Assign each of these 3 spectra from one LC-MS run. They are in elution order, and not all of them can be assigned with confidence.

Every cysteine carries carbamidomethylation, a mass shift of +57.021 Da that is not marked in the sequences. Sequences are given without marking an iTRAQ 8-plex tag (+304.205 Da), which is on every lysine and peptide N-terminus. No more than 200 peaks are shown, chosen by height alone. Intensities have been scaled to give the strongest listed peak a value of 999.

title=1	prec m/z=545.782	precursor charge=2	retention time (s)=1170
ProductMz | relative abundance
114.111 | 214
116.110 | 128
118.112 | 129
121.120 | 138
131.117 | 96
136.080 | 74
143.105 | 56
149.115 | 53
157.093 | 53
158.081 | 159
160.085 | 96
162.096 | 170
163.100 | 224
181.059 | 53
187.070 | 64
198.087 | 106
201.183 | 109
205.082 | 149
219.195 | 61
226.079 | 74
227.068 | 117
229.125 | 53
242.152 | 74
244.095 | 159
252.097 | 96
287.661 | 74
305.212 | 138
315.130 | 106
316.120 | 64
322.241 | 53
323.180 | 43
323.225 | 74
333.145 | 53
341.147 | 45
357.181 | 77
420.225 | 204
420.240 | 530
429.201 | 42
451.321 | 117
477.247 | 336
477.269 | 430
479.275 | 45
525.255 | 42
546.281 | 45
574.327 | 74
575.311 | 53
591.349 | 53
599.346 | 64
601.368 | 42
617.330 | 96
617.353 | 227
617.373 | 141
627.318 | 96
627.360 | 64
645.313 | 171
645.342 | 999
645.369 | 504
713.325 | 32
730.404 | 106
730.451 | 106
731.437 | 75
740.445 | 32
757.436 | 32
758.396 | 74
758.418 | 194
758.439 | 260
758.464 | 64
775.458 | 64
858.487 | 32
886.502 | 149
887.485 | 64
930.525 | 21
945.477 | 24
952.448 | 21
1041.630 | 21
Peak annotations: no ion series assigned
Best hit: unassigned

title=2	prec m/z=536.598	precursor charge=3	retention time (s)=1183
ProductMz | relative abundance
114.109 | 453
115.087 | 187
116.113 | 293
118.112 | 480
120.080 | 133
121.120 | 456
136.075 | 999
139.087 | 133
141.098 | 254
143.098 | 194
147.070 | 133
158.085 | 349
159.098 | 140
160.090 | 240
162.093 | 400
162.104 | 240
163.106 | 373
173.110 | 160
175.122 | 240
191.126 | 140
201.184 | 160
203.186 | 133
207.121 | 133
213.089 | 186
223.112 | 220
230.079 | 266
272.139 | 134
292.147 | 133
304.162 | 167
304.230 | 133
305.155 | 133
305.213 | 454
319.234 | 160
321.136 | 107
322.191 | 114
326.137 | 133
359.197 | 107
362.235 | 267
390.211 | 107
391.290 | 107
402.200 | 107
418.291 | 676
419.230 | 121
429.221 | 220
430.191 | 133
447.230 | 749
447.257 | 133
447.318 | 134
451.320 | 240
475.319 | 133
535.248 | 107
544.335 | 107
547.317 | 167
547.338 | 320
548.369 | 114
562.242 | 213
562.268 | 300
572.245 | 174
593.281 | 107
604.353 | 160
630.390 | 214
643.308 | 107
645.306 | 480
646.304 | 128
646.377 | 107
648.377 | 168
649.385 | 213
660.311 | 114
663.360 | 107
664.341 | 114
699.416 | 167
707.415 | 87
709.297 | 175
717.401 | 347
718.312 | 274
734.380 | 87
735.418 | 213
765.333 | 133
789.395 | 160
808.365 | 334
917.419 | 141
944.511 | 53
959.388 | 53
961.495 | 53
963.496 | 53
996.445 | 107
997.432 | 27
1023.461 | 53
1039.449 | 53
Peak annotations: no ion series assigned
Best hit: no peptide assigned

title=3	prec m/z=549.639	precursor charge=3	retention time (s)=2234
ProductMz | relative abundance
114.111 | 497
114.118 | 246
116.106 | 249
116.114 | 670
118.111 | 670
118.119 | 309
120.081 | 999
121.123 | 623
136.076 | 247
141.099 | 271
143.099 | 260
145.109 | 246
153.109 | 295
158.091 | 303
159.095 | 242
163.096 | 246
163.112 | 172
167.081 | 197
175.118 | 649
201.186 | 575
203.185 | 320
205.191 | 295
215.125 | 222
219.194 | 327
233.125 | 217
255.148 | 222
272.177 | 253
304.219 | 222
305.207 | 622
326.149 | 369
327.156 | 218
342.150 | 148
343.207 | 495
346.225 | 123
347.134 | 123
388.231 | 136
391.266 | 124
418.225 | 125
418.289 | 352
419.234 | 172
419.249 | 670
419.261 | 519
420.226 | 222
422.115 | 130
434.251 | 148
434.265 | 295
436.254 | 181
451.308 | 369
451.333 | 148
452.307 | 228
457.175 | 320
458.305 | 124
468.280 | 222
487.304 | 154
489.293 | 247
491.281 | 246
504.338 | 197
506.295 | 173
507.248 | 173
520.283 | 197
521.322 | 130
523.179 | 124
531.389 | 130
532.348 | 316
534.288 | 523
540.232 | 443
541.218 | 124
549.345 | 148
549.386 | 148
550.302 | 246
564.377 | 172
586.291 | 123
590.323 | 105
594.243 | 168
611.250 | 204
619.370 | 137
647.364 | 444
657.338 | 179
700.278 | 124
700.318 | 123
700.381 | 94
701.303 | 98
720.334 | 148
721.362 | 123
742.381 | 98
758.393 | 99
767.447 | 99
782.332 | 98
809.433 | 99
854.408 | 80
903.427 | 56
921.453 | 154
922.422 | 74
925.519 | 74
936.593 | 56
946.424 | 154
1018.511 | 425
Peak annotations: 175.118 y1 +R, 586.291 y4 +YFT, 657.338 y5 +A, 758.393 y6 +T, 921.453 y7 +Y, 1018.511 y8 +P, 419.261 b1 +N, 532.348 b2 +L, 158.091 y1-NH3, 903.427 y7-H2O, 391.266 a1, 504.338 a2, 136.076 imm Y, 114.111 reporter, 114.118 reporter, 116.106 reporter, 116.114 reporter, 118.111 reporter, 118.119 reporter, 121.123 reporter
Best hit: NLPPYTAYFTR
How sure: strong
Modifications: only the fixed ones; Molecular formula: C71[13C]7H115N18[15N]O20; Calculated monoisotopic mass: 1645.8771 Da; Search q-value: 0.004

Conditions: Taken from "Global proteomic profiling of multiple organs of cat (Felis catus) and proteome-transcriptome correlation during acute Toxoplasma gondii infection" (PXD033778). The specimen is from Felis catus. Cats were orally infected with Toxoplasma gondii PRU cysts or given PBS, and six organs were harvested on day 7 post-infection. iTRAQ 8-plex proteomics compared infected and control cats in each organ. The sample: time: 7 days post-infection. Peptides were produced with trypsin as the protease. Acquisition was done on TripleTOF 5600.